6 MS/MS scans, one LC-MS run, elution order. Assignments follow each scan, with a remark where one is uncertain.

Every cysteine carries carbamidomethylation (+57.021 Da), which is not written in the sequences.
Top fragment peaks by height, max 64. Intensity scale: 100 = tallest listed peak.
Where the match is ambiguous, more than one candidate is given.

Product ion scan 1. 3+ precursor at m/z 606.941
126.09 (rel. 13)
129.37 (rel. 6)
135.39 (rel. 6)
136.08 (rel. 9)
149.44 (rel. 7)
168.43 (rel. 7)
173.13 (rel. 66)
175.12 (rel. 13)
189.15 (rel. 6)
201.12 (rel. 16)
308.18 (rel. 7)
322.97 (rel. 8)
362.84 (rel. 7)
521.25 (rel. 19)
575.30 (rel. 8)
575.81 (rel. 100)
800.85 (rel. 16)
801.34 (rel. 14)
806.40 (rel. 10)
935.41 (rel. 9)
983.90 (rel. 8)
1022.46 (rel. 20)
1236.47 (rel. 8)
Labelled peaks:
a2: 173.13
y8: 1022.46
y4: 521.25
b2: 201.12
y13-H2O^2+: 800.85
y13-NH3^2+: 801.34
y1: 175.12
y6: 806.40
Top hit: TVQDESHSEWVSCVR - fairly confident

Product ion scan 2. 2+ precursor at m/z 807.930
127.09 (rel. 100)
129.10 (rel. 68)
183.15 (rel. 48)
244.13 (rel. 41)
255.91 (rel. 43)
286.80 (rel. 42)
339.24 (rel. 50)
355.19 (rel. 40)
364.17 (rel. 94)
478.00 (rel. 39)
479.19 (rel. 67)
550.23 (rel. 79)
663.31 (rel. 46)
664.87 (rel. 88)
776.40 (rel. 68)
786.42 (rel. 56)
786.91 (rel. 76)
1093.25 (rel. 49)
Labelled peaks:
y3: 364.17
y12^2+: 664.87
y5: 550.23
y7: 776.40
y1-H2O: 129.10
y4: 479.19
y6: 663.31
internal KD: 244.13
Top hit: DK[+42.0106]PLKDVIIADCGK at M+1 - tentative; else DKPLK[+42.0106]DVIIADCGK at M+1 - doubtful
The fragments leave the site open.

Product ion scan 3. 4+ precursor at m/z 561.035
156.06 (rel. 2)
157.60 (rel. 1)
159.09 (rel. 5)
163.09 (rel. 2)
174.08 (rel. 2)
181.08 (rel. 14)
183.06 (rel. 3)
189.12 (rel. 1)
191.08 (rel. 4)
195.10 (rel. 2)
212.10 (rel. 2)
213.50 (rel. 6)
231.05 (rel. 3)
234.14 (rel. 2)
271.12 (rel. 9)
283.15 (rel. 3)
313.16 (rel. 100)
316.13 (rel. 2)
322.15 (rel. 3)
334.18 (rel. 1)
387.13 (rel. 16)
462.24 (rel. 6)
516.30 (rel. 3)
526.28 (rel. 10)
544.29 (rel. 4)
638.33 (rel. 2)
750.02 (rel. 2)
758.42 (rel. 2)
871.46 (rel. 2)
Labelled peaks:
y4: 462.24
imm. W: 159.09
a2: 322.15
y2: 234.14
y11^2+: 638.33
Top hit: YWGTATTGKPHVAYFVPMSK - tentative

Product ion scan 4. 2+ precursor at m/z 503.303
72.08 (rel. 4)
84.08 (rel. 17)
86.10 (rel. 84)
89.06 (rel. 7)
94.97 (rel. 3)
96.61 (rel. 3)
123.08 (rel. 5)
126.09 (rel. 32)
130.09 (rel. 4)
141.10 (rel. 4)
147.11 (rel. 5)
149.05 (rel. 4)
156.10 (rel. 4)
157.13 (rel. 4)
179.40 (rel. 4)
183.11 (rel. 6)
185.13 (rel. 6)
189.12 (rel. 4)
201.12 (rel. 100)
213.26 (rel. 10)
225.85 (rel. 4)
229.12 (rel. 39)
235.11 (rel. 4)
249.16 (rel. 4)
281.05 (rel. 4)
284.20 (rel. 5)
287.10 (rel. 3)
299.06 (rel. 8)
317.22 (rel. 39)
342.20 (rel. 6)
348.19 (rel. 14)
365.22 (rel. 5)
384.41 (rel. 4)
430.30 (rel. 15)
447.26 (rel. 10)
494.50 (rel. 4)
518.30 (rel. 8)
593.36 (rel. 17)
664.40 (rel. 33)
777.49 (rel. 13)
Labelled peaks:
a2: 201.12
imm. L/I: 86.10
y2: 317.22
b2: 229.12
y5: 664.40
imm. K(ac)-NH3: 126.09
y4: 593.36
imm. K-NH3: 84.08
y3: 430.30
internal IAY: 348.19
y6: 777.49
internal YLK[+42.0106]: 447.26
internal AYLK[+42.0106]: 518.30
b3: 342.20
internal IA: 185.13
y1: 147.11
internal LK[+42.0106]: 284.20
y1-NH3: 130.09
internal AY: 235.11
internal IA-CO: 157.13
Top hit: DLIAYLK[+42.0106]K - fairly confident

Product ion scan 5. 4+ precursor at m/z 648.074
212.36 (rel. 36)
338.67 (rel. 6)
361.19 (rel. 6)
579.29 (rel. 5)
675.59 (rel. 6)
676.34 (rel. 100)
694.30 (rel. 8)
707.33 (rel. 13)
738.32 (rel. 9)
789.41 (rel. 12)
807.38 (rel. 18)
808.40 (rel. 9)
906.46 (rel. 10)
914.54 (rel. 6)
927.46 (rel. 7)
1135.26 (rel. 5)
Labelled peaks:
y6: 676.34
b7: 807.38
y12^2+: 707.33
b8: 906.46
b6: 694.30
y6^2+: 338.67
y5: 579.29
Top hit: DKGEYTLVVK[+42.0106]WGDEHIPGSPYR at M+1 - fairly confident

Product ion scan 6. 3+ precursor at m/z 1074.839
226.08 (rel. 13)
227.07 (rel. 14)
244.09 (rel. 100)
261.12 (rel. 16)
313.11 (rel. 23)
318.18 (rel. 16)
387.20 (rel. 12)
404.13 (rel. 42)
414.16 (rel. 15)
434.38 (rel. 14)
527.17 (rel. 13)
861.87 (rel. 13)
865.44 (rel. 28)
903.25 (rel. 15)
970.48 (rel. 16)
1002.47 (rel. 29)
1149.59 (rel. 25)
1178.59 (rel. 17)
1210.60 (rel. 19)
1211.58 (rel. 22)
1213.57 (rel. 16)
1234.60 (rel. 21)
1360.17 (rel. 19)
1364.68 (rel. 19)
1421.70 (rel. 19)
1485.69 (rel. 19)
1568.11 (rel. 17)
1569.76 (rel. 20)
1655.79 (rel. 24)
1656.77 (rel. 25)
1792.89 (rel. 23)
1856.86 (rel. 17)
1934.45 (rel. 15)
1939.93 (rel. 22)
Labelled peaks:
b2: 244.09
b3: 404.13
y19^2+: 1002.47
y7: 865.44
y11-CH4SO: 1149.59
y19-CH4SO: 1939.93
y15: 1485.69
y14-CH4SO: 1364.68
y23^2+: 1210.60
y23-CH4SO^2+: 1178.59
y18: 1856.86
y11: 1213.57
internal GFL: 318.18
b2-NH3: 227.07
b2-H2O: 226.08
y3-CH4SO: 387.20
Top hit: DQCTGLQGFLVFHSFGGGTGSGFTSLLM[+15.9949]ER - fairly confident

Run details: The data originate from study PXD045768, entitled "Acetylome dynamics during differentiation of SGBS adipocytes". Derived from Homo sapiens. Sample details: strain: SGBS; material: differentiating adipocytes (cells); treatment: adipogenic differentiation; extract: acetyl-lysine immunoaffinity enriched peptides. The peptides come from proteins digested with trypsin. The measurements were made on Q Exactive HF.